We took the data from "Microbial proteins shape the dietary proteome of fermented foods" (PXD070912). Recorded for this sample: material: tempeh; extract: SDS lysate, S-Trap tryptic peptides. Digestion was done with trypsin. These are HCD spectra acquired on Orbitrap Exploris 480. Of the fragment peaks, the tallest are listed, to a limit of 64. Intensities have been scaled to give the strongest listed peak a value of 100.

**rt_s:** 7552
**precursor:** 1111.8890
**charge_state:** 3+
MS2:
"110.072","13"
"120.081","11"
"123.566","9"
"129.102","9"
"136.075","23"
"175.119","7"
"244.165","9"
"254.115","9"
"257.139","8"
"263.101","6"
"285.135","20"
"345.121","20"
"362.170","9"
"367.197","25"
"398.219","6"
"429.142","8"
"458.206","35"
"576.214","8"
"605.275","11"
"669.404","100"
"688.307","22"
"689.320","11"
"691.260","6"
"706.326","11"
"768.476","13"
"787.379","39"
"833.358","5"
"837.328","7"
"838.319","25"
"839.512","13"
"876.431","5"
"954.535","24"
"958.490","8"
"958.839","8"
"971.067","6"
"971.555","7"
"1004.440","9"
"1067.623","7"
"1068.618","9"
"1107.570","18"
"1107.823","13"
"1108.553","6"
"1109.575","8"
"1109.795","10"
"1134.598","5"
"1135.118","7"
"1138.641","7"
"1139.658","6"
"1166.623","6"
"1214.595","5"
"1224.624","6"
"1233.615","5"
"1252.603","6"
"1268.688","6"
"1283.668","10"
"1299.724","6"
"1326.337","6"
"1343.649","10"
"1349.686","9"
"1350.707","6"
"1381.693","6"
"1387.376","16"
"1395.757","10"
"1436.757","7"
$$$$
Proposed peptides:
1. [Acetyl]-AAC[Carbamidomethyl]IFTVAQDGTADFQTVQEAIDAVPLGNIR - fairly confident
Modifications: acetylation on the N-terminus and carbamidomethylation on C3 | Molecular formula: C145H229N39O49S | Explained intensity: 45% | Observed mass: 3332.645 Da | Residues whose order the peaks leave open: A1-C3, V7-A8, Q9-V18, Q19-E20, P26-I30
Marked peaks:
120.081: immonium F
175.119: y1
263.101: internal DF
345.121: b3
458.206: b4
605.275: b5
669.404: y6
688.307: b6-18
706.326: b6
768.476: y7
787.379: b7-18
839.512: y8
876.431: b8
954.535: y9
1067.623: y10
1068.618: y10+i
1138.641: y11
1395.757: y13